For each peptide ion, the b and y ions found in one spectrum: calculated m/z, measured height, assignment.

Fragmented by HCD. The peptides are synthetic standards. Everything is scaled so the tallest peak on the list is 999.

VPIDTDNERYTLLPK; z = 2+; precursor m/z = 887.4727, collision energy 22
197.128 = 40 b2
244.166 = 999 y2
357.250 = 102 y3
425.239 = 41 b4
470.334 = 43 y4
641.314 = 77 b6
675.357 = 278 y11^2
709.352 = 107 b12^2
732.870 = 51 y12^2
765.894 = 354 b13^2
789.412 = 66 y13^2
814.420 = 41 b14^2
837.938 = 258 y14^2
890.546 = 42 y7
1133.631 = 60 y9
1417.696 = 102 b12
1530.780 = 923 b13
1577.817 = 50 y13

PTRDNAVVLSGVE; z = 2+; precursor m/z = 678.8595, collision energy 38
148.060 = 526 y1
199.108 = 63 b2
247.129 = 247 y2
304.150 = 27 y3
328.162 = 282 b6^2
355.209 = 45 b3
377.696 = 419 b7^2
391.182 = 43 y4
427.230 = 192 b8^2
470.236 = 87 b4
483.772 = 12 b9^2
504.266 = 15 y5
555.799 = 12 b11^2
584.279 = 56 b5
655.316 = 461 b6
754.384 = 999 b7
853.453 = 822 b8
966.537 = 171 b9
1053.569 = 69 b10
1110.590 = 426 b11

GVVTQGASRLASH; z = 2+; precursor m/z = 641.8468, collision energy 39
156.077 = 999 y1
157.097 = 311 b2
243.109 = 272 y2
256.166 = 237 b3
314.146 = 57 y3
357.213 = 69 b4
399.714 = 26 y8^2
427.230 = 51 y4
463.744 = 41 y9^2
514.268 = 153 y10^2
583.331 = 30 y5
670.363 = 113 y6
741.400 = 118 y7
798.422 = 789 y8
856.464 = 60 b9
926.480 = 368 y9
1027.528 = 563 y10
1040.585 = 37 b11
1126.596 = 115 y11
1127.617 = 82 b12

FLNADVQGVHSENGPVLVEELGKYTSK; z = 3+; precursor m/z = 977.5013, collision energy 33
147.113 = 252 y1
234.145 = 208 y2
261.160 = 865 b2
335.193 = 400 y3
375.203 = 616 b3
446.240 = 165 b4
498.256 = 778 y4
561.267 = 184 b5
626.351 = 190 y5
660.335 = 107 b6
683.372 = 999 y6
683.385 = 999 y12^2
796.456 = 440 y7
845.415 = 152 b8
925.499 = 426 y8
944.484 = 113 b9
994.010 = 208 y18^2
1043.544 = 129 y19^2
1054.542 = 796 y9
1072.055 = 146 y20^2
1153.610 = 469 y10
1168.575 = 162 b11
1266.694 = 398 y11
1297.617 = 102 b12
1335.672 = 148 y25^2
1365.762 = 111 y12
1468.682 = 107 b14

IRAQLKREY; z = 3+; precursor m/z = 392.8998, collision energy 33
135.600 = 4 b2^2
171.118 = 12 b3^2
182.081 = 119 y1
235.148 = 85 b4^2
270.192 = 216 b2
298.164 = 50 y4^2
311.124 = 7 y2
341.230 = 220 b3
354.706 = 82 y5^2
355.737 = 4 b6^2
433.788 = 100 b7^2
454.253 = 97 y7^2
467.225 = 695 y3
469.288 = 999 b4
498.309 = 59 b8^2
532.304 = 434 y8^2
582.372 = 134 b5
595.320 = 885 y4
708.404 = 260 y5
710.467 = 37 b6
836.462 = 22 y6
907.500 = 21 y7

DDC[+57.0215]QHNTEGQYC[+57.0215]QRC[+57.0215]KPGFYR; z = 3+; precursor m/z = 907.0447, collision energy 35
175.119 = 475 y1
231.061 = 197 b2
338.182 = 56 y2
391.092 = 305 b3
542.272 = 94 y4
542.279 = 94 y8^2
606.309 = 92 y9^2
639.325 = 431 y5
656.209 = 194 b5
686.324 = 127 y10^2
767.420 = 103 y6
767.856 = 107 y11^2
770.252 = 123 b6
860.396 = 629 y13^2
924.917 = 265 y14^2
927.451 = 78 y7
975.441 = 541 y15^2
1032.462 = 999 y16^2
1100.992 = 426 y17^2
1165.021 = 129 y18^2

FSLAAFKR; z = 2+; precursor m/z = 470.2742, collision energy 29
175.119 = 176 y1
235.108 = 292 b2
261.163 = 35 y4^2
296.682 = 116 y5^2
303.214 = 36 y2
348.192 = 54 b3
353.224 = 346 y6^2
396.740 = 318 y7^2
419.229 = 28 b4
450.282 = 195 y3
521.319 = 585 y4
592.357 = 999 y5
705.441 = 663 y6
792.473 = 480 y7

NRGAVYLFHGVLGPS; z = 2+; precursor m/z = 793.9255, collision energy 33
106.050 = 4 y1
203.103 = 166 y2
260.124 = 88 y3
271.151 = 19 b2
373.208 = 37 y4
387.716 = 16 b7^2
399.210 = 7 b4
461.251 = 12 b8^2
472.277 = 5 y5
498.278 = 31 b5
529.298 = 13 y6
529.780 = 244 b9^2
558.291 = 999 b10^2
607.825 = 395 b11^2
661.342 = 43 b6
664.367 = 130 b12^2
666.357 = 31 y7
692.878 = 70 b13^2
741.404 = 6 b14^2
774.426 = 100 b7
813.425 = 10 y8
921.494 = 267 b8
926.509 = 7 y9
1058.553 = 58 b9
1089.573 = 7 y10
1115.574 = 20 b10
1214.643 = 26 b11
1327.727 = 15 b12
1384.748 = 21 b13

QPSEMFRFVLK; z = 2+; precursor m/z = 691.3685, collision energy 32
147.113 = 879 y1
260.197 = 729 y2
470.775 = 71 y7^2
506.334 = 85 y4
578.813 = 106 y9^2
618.316 = 999 b10^2
627.339 = 258 y10^2
662.435 = 118 y5
809.503 = 256 y6
940.544 = 217 y7
1069.586 = 160 y8
1122.540 = 144 b9
1156.618 = 904 y9
1235.624 = 131 b10

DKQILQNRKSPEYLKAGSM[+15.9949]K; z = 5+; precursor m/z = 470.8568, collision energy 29
147.113 = 624 y1
244.129 = 458 b2
255.123 = 144 y5^2
294.148 = 77 y2
319.171 = 74 y6^2
372.188 = 349 b3
375.713 = 83 y7^2
380.530 = 264 y10^3
404.567 = 113 b10^3
438.202 = 378 y4
452.239 = 108 y12^3
457.244 = 336 y8^2
485.272 = 518 b4
509.239 = 509 y5
534.286 = 129 b13^3
542.287 = 315 y14^3
562.830 = 175 b9^2
570.292 = 344 y10^2
584.974 = 999 y15^3
613.808 = 177 y11^2
622.668 = 524 y16^3
637.334 = 264 y6
660.363 = 138 y17^3

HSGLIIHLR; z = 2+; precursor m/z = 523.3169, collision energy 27
175.119 = 251 y1
225.098 = 703 b2
282.120 = 57 b3
288.203 = 71 y2
395.204 = 180 b4
425.262 = 113 y3
454.787 = 126 y8^2
508.288 = 112 b5
538.346 = 259 y4
621.372 = 82 b6
651.430 = 233 y5
758.431 = 40 b7
764.514 = 71 y6
821.536 = 999 y7
871.515 = 50 b8
908.568 = 886 y8

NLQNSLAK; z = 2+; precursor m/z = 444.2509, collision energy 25
147.113 = 60 y1
218.150 = 74 y2
228.134 = 245 b2
330.687 = 22 y6^2
331.234 = 22 y3
356.193 = 59 b3
387.229 = 193 y7^2
418.266 = 56 y4
470.236 = 5 b4
532.309 = 309 y5
557.268 = 7 b5
660.367 = 999 y6
670.352 = 13 b6
741.389 = 6 b7
773.452 = 61 y7

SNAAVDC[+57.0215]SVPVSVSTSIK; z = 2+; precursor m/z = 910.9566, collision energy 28
147.113 = 20 y1
202.082 = 105 b2
260.197 = 15 y2
273.119 = 293 b3
344.156 = 347 b4
347.229 = 24 y3
443.225 = 142 b5
448.277 = 21 y4
535.309 = 141 y5
558.252 = 50 b6
634.377 = 27 y6
718.282 = 29 b7
721.409 = 104 y7
805.315 = 27 b8
810.419 = 14 y16^2
820.477 = 8 y8
904.383 = 54 b9
917.530 = 999 y9
1016.599 = 121 y10
1103.631 = 140 y11
1263.661 = 141 y12
1378.688 = 381 y13
1477.757 = 124 y14
1548.794 = 29 y15

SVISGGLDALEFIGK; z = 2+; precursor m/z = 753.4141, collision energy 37
147.113 = 208 y1
187.108 = 999 b2
204.134 = 463 y2
300.192 = 134 b3
317.218 = 200 y3
387.224 = 31 b4
464.287 = 391 y4
593.329 = 301 y5
706.413 = 163 y6
777.451 = 146 y7
892.477 = 305 y8
1005.562 = 54 y9
1062.583 = 70 y10
1119.604 = 152 y11
1206.636 = 234 y12
1319.721 = 53 y13